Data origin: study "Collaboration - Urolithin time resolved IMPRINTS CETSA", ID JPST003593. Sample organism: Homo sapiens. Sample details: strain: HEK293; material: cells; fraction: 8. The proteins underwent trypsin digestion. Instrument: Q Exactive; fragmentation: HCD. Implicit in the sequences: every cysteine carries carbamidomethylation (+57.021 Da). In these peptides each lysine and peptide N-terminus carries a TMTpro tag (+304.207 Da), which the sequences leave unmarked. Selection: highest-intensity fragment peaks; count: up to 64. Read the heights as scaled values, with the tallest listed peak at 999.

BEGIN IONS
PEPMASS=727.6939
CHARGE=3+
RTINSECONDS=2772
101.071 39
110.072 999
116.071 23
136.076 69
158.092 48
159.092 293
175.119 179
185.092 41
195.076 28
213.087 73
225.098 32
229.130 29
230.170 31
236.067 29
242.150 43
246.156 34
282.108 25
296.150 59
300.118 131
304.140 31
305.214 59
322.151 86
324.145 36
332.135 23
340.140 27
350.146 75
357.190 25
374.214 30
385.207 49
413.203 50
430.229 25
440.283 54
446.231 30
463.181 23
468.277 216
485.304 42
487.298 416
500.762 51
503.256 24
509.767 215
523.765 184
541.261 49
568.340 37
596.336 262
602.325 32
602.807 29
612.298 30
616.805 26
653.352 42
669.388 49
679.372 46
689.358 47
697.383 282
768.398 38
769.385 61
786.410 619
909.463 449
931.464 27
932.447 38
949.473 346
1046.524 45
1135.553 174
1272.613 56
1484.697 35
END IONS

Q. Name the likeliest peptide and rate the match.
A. YQTPDHWYPSDLQAR
Chance of being right: 0.99

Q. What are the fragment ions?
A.
- imm Q, 101.071
- imm H, 110.072
- imm Y, 136.076
- y1-NH3, 158.092
- imm W, 159.092
- y1, 175.119
- int PS, 185.092
- int PD, 213.087
- y2-NH3, 229.130
- int LQ, 242.150
- y2, 246.156
- int PSD-H2O, 282.108
- int HW-CO, 296.150
- int PSD, 300.118
- cleaved tag, 305.214
- int HW, 324.145
- int PDH, 350.146
- y3-NH3, 357.190
- y3, 374.214
- int PSDL, 413.203
- a1, 440.283
- int YPSD, 463.181
- b1, 468.277
- y4, 487.298
- b6++, 523.765
- int PSDLQ, 541.261
- a2, 568.340
- b2, 596.336
- y5, 602.325
- int PSDLQA, 612.298
- b7++, 616.805
- a3, 669.388
- b3-H2O, 679.372
- y6, 689.358
- b3, 697.383
- y7-H2O, 768.398
- y7-NH3, 769.385
- y7, 786.410
- b5, 909.463
- y8-H2O, 931.464
- y8-NH3, 932.447
- y8, 949.473
- b6, 1046.524
- y9, 1135.553
- y10, 1272.613
- y12, 1484.697

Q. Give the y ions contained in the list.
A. y1, y2, y3, y4, y5, y6, y7, y8, y9, y10 and y12.